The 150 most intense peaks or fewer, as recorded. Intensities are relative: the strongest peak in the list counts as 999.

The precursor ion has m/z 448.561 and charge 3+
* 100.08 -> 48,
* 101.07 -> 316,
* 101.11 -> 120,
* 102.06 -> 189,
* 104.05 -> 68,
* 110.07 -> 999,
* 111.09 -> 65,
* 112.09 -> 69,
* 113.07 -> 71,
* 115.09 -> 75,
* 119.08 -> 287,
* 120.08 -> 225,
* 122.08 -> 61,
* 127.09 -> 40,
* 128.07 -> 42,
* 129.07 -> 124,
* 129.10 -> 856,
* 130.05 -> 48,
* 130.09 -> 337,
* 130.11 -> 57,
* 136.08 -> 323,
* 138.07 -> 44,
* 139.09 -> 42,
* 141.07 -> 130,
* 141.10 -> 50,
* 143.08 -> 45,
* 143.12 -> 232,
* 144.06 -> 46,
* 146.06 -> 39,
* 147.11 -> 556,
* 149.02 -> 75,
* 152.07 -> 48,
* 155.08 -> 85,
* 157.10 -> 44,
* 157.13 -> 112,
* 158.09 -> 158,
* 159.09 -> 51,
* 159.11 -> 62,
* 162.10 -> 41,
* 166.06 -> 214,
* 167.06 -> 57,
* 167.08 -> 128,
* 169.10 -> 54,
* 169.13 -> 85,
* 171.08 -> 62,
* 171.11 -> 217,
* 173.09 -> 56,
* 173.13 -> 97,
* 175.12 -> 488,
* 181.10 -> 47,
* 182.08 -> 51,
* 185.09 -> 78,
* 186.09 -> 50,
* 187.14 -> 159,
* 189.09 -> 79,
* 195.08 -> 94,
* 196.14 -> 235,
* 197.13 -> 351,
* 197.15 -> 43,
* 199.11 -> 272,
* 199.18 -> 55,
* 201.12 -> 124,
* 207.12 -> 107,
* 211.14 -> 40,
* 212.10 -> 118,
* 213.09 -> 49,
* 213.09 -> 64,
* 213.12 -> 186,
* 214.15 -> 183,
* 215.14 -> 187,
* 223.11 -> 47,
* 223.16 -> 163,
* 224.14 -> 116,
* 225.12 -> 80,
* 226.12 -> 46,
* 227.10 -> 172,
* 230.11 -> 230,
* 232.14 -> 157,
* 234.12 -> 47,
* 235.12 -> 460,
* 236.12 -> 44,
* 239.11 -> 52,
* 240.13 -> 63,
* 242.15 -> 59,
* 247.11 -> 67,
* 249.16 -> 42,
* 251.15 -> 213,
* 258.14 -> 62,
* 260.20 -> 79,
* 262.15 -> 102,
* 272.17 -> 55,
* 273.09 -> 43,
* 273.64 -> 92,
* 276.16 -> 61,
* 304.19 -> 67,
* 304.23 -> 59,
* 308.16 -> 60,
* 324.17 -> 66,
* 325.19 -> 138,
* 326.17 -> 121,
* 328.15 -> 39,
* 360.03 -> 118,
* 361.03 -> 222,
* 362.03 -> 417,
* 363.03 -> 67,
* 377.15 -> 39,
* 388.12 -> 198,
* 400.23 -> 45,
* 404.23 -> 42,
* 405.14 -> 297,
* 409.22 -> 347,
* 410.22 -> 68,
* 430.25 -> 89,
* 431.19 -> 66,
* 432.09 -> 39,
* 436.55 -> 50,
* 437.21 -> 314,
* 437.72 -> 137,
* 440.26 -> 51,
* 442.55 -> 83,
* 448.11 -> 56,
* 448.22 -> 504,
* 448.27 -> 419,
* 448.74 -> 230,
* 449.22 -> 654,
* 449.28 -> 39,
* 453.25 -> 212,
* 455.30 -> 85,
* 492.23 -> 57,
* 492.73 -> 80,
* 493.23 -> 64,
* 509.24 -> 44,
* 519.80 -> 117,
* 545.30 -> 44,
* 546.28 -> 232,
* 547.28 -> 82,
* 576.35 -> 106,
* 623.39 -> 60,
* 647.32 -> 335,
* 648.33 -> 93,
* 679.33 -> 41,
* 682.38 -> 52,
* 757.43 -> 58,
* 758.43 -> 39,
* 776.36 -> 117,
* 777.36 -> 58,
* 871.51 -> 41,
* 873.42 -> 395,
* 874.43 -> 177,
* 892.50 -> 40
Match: QLTQPETHFSR [high, 99%]
Modified residues: none
Formula: C58H90N18O19
Monoisotopic mass: 1342.6630 Da
Backbone bonds with an ion: 8 of 10
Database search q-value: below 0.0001
Observed mass: 1342.661 Da
Peaks accounted for: 101.07 a1+, 102.06 imm(E), 110.07 imm(H), 112.09 imm(R-NH3), 120.08 imm(F), 158.09 y1-NH3+, 175.12 y1+, 214.15 a2+, 224.14 b2-H2O+, 225.12 b2-NH3+, 242.15 b2+, 262.15 y2+, 273.64 y4++, 324.17 y5++, 325.19 b3-H2O+, 326.17 b3-NH3+, 328.15 internal PET, 409.22 y3+, 410.22 y3+ M+1, 437.21 y7++, 437.72 y7++ M+1, 442.55 parent-H2O+++, 453.25 b4-H2O+, 492.23 y8-H2O++, 492.73 y8-NH3++, 546.28 y4+, 547.28 y4+ M+1, 647.32 y5+, 648.33 y5+ M+1, 776.36 y6+, 777.36 y6+ M+1, 873.42 y7+

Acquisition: Organisms in this study: Callithrix jacchus and Mus musculus. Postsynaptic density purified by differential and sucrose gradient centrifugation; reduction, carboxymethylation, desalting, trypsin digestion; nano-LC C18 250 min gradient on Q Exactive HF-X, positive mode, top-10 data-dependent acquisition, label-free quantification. The proteins were cleaved with trypsin. Fragmentation was carried out by HCD, with Q Exactive HF-X as the instrument.